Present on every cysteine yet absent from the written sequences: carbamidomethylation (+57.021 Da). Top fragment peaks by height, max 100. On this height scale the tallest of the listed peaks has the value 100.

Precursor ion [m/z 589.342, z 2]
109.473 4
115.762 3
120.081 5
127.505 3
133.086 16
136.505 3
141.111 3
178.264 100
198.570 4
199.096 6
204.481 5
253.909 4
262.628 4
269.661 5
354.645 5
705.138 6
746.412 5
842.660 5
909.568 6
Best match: ALRYLETRR
Posterior probability: 60%
Neutral mass: 1176.669 Da
Assignments: 746.412: b6

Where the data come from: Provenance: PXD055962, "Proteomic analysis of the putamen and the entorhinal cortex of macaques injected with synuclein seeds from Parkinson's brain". Sample details: organism: Papio (baboon). Proteolytic enzyme: trypsin. MS2 spectra: HCD, acquired on Orbitrap Fusion Lumos.